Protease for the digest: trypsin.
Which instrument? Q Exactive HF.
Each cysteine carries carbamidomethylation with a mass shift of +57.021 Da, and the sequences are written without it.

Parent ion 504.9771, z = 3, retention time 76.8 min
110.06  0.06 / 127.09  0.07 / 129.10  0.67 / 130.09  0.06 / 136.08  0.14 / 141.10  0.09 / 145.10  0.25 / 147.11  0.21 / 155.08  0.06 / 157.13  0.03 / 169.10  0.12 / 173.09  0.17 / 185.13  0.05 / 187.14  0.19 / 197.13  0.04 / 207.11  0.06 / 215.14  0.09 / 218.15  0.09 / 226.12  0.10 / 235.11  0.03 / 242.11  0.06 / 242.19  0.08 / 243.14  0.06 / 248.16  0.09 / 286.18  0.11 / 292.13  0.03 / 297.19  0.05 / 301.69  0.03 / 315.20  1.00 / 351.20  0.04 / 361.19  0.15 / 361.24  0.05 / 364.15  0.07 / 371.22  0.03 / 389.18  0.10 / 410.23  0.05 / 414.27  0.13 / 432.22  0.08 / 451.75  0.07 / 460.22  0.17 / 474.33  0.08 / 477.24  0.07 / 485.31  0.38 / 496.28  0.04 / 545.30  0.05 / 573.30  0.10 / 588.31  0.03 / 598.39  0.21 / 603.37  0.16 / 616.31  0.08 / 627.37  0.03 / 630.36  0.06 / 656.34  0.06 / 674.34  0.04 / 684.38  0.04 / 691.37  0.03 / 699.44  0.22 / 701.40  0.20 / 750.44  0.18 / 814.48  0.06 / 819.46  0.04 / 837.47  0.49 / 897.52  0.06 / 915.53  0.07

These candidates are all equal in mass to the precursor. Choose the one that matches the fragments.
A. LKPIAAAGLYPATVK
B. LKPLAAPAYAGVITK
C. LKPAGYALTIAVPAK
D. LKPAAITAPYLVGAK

Option: C; peptide: LKPAGYALTIAVPAK. Totals of matched b and y ions: 2 for A, 4 for B, 13 for C and 3 for D.

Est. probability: 0.99
Fragment annotation: 129.10 -> y_1-H2O+, 130.09 -> y_1-NH3+, 136.08 -> immonium Y, 147.11 -> y_1+, 197.13 -> b_4-NH3++, 218.15 -> y_2+, 226.12 -> int(PAG), 242.19 -> b_2+, 286.18 -> int(ALT), 292.13 -> int(AGY), 297.19 -> y_3-H2O+, 315.20 -> y_3+, 351.20 -> b_7++, 389.18 -> int(PAGY), 414.27 -> y_4+, 460.22 -> int(PAGYA), 485.31 -> y_5+, 573.30 -> int(PAGYAL), 598.39 -> y_6+, 627.37 -> y_13-H2O++, 630.36 -> b_6+, 684.38 -> b_7-NH3+, 699.44 -> y_7+, 701.40 -> b_7+, 814.48 -> b_8+, 897.52 -> b_9-H2O+, 915.53 -> b_9+
Further peaks fit a co-eluting peptide: ATSFELLTK (2+), giving 173.09 -> b_2+, 248.16 -> y_2+, 361.24 -> y_3+, 474.33 -> y_4+, 603.37 -> y_5+, 750.44 -> y_6+, 837.47 -> y_7+